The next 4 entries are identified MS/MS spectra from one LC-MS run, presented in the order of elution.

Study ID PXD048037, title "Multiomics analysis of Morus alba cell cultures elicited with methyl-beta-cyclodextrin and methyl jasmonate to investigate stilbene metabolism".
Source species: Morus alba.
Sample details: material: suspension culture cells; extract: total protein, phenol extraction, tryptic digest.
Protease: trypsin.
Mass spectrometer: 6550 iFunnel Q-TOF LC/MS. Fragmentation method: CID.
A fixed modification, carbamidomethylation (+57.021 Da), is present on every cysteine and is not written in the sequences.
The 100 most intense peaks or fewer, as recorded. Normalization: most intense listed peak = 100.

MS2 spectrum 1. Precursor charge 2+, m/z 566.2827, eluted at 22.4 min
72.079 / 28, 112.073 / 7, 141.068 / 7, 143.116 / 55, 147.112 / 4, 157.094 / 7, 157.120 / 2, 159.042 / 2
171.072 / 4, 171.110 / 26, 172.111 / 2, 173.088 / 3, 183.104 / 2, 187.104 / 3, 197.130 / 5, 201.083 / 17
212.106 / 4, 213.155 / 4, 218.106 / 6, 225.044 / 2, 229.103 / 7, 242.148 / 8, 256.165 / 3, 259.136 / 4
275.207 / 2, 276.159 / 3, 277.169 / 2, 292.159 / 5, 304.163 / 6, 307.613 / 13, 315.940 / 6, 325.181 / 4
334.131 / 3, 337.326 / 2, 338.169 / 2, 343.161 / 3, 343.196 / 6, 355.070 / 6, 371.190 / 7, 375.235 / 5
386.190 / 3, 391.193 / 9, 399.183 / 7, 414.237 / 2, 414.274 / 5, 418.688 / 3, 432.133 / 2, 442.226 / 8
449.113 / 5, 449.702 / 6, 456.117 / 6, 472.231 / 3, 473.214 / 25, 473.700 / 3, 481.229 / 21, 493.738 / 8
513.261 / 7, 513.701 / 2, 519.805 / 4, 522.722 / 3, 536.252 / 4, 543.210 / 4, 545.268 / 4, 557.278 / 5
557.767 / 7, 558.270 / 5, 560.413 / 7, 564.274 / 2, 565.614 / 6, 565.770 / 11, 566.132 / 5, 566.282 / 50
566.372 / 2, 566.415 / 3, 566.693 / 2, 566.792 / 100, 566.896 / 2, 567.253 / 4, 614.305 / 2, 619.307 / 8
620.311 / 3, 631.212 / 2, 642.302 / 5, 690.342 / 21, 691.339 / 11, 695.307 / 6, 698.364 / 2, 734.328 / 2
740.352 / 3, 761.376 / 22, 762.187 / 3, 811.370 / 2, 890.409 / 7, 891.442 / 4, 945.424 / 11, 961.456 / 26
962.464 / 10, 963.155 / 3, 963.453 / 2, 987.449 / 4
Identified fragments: y2 276.159 | y3 375.235 | y5 619.307 | y6 690.342 | y7 761.376 | y8 890.409 | y9 961.456 | y9^2+ 481.229 | b2 171.110 | b3 242.148 | b4 371.190 | b5 442.226 | b6 513.261 | b7 642.302 | y2-NH3 259.136 | y9-H2O^2+ 472.231 | a2 143.116 | a4 343.196 | a7 614.305 | p-H2O^2+ 557.278 | p-NH3^2+ 557.767 | p^2+ 566.282 | AE internal 201.083 | AEAA internal 343.161 | imm. V 72.079 | p-NH3^2+ 13C 558.270 | y5 13C 620.311 | y9 13C 962.464
Suggested sequence: AVAEAAEDVTR - 90%
Theoretical neutral mass: 1130.5568 Da

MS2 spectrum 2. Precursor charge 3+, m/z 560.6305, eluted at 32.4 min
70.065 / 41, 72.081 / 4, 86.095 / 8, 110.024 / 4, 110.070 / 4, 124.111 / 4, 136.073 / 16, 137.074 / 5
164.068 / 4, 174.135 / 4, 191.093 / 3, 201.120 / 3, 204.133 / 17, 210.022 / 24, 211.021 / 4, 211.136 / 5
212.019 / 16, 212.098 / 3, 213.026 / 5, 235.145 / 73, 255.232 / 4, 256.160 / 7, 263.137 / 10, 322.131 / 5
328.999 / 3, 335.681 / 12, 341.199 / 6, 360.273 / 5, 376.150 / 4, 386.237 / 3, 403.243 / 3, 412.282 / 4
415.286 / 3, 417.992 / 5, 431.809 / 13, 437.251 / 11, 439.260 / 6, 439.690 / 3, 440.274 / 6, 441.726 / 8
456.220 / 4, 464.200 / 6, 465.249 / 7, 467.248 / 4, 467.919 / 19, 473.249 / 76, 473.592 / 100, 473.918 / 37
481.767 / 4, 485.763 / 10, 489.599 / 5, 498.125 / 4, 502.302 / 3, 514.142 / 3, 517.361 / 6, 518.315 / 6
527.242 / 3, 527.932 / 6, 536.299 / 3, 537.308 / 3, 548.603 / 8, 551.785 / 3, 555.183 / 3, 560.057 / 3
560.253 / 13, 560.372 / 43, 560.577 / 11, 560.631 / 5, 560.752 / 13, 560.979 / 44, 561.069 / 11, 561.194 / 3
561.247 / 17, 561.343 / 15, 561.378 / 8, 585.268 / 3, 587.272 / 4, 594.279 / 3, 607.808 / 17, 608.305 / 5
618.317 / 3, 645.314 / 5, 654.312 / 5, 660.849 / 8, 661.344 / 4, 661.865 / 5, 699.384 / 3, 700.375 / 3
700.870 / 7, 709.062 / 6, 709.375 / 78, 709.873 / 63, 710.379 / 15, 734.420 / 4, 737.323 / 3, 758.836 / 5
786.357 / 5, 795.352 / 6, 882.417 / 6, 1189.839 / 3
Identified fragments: y2 204.133 | y4 456.220 | y5 585.268 | y8 882.417 | y8^2+ 441.726 | y12^2+ 660.849 | y13^2+ 709.375 | b2 263.137 | b6 699.384 | y13-H2O^2+ 700.375 | y13-NH3^2+ 700.870 | a2 235.145 | p^3+ 560.631 | PPNK internal 437.251 | imm. P 70.065 | imm. V 72.081 | imm. L/I 86.095 | imm. H 110.070 | imm. Y 136.073 | y13^2+ 13C 709.873 | y13^2+ 13C2 710.379
Suggested sequence: VYPPNKVPSLEHDGK - 95%
Theoretical neutral mass: 1678.8679 Da

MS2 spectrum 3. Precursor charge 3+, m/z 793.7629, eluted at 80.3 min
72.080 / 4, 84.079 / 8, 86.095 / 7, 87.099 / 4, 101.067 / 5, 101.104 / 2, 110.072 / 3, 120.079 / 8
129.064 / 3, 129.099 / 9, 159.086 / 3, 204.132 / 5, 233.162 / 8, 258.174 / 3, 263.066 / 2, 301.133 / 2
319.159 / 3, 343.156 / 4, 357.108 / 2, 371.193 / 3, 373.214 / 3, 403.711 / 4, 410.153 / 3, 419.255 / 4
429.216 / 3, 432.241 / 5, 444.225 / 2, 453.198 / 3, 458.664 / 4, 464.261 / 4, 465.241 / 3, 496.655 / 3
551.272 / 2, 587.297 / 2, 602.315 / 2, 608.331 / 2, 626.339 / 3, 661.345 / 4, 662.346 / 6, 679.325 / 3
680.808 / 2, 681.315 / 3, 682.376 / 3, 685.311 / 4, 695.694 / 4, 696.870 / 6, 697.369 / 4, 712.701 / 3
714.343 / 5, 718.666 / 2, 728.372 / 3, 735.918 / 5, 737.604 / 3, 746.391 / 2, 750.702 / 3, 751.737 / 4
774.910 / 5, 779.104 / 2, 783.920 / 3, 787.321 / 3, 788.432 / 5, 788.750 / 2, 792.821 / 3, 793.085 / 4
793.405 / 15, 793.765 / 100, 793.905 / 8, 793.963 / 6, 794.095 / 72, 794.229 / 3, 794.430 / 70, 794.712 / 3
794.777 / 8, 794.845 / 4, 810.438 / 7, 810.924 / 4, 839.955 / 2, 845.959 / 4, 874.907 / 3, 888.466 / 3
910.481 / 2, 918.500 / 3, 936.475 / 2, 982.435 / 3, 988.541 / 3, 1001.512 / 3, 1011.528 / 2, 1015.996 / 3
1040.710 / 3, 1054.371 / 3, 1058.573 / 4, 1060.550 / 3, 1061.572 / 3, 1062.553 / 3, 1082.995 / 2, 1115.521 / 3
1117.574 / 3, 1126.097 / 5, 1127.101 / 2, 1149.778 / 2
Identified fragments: y2 204.132 | y3 319.159 | y4 432.241 | y8 888.466 | y10 1058.573 | y13^2+ 662.346 | y16^2+ 839.955 | y21^2+ 1126.097 | b8^2+ 464.261 | b12^2+ 661.345 | b13^2+ 696.870 | b14^2+ 746.391 | y15-NH3^2+ 774.910 | y21-NH3^2+ 1117.574 | b8-NH3 910.481 | NLD internal 343.156 | CVAL internal 444.225 | imm. V 72.080 | imm. K-NH3 84.079 | imm. L/I 86.095 | imm. H 110.072 | b13^2+ 13C 697.369
Suggested sequence: KECVALLLEHGAAVTLQNLDGK - 90%
Theoretical neutral mass: 2378.2628 Da

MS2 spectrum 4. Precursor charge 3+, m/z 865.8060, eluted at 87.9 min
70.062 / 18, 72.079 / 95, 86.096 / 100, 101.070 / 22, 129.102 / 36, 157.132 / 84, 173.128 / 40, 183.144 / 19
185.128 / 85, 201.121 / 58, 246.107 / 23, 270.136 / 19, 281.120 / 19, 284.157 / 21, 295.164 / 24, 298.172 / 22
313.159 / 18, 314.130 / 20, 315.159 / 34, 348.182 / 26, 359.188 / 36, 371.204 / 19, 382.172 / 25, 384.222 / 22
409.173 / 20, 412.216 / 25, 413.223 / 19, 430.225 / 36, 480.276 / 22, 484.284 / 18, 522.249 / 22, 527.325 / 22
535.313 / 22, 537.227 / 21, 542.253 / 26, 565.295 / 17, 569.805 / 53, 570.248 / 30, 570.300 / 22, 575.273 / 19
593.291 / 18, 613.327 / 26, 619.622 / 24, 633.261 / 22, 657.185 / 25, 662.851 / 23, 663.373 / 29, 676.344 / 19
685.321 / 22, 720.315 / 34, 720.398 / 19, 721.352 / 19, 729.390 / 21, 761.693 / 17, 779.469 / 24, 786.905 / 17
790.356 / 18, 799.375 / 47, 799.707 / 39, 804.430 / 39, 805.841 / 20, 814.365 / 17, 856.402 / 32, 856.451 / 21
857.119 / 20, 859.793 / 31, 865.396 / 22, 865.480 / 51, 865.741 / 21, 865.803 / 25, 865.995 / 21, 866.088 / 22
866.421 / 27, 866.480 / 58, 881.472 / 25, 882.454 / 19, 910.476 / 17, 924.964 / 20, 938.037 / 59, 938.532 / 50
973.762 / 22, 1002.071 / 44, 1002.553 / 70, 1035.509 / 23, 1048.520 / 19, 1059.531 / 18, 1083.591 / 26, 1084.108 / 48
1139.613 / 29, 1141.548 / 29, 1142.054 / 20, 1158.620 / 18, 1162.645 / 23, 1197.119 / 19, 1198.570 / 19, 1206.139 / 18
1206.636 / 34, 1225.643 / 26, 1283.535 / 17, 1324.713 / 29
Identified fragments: y3 371.204 | y4 484.284 | y10^2+ 569.805 | y11 1225.643 | y11^2+ 613.327 | y12 1324.713 | y12^2+ 662.851 | y18^2+ 938.037 | y19^2+ 1002.071 | y20^2+ 1083.591 | y22^2+ 1162.645 | y23^2+ 1206.139 | y23^3+ 804.430 | b2 185.128 | b4 359.188 | b5 430.225 | b6 593.291 | b7 721.352 | b11 1059.531 | b12 1158.620 | y1-H2O 129.102 | y23-H2O^2+ 1197.119 | b5-H2O 412.216 | b6-H2O 575.273 | a2 157.132 | a6 565.295 | p-H2O^3+ 859.793 | p^3+ 865.803 | SSA internal 246.107 | SSAY internal 409.173 | imm. P 70.062 | imm. V 72.079 | imm. L/I 86.096 | imm. Q 101.070 | y18^2+ 13C 938.532 | y23^2+ 13C 1206.636
Suggested sequence: ALSSAYQPIGAVLVSPEISEVIHSK - 99%
Theoretical neutral mass: 2594.3956 Da